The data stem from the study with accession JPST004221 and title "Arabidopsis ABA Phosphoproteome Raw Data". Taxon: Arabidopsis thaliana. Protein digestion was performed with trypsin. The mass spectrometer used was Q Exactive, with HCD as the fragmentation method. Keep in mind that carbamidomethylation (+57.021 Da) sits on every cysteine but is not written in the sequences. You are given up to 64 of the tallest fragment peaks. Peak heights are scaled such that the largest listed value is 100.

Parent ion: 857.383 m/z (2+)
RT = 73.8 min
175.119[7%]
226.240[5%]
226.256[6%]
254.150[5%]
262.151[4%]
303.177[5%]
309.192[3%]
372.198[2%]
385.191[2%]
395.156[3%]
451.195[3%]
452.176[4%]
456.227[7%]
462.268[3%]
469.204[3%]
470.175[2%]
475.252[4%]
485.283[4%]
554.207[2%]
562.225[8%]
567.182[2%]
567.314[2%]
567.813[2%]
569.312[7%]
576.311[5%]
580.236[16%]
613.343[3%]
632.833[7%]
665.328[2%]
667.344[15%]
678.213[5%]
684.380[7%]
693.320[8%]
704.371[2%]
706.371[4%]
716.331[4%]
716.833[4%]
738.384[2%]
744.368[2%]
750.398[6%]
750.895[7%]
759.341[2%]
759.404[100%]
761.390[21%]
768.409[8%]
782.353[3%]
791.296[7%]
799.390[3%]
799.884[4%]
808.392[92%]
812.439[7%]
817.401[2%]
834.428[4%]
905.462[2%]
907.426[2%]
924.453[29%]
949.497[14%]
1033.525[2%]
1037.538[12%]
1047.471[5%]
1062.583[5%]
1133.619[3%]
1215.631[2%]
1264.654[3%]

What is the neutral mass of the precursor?
It comes to 1712.751 Da, via (m/z − 1.00728) × 2.

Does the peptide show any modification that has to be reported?
Modified: yes (phosphorylation on S3 and phosphorylation on S12).

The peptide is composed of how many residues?
Length: 14 residues.

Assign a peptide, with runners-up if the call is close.
ALS[+79.9663]MAIHQAQLS[+79.9663]QR
Certainty: 0.99
Next best: n/a

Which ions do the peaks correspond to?
808.392 = precursor-H3PO4++, 949.497 = y8-H3PO4, 632.833 = y11-H3PO4++, 812.439 = y7-H3PO4, 684.380 = y6-H3PO4, 456.227 = b5-H3PO4, 569.312 = b6-H3PO4, 175.119 = y1, 303.177 = y2, 1047.471 = y8, 254.150 = b3-H3PO4, 1062.583 = y9-H3PO4, 475.252 = y8-H3PO4++, 706.371 = b7-H3PO4, 716.833 = y12-H3PO4++ isotope, 716.331 = y12-H3PO4++, 834.428 = b8-H3PO4, 485.283 = y4-H3PO4, 1133.619 = y10-H3PO4, 613.343 = y5-H3PO4, 782.353 = y6, 1264.654 = y11-H3PO4, 385.191 = b4-H3PO4, 554.207 = b5, 567.813 = y10-H3PO4++ isotope, 1033.525 = b10-H3PO4, 905.462 = b9-H3PO4, 372.198 = y3-H3PO4, 567.314 = y10-H3PO4++, 470.175 = y3

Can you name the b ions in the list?
b5.

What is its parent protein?
Putative methylesterase 14, chloroplastic (MES14, Q9FVW3), residues 44 to 57; the same sequence is also encoded elsewhere (other genes: 1).

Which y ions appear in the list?
y1, y2, y3, y6 and y8.

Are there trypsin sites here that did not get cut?
No missed sites.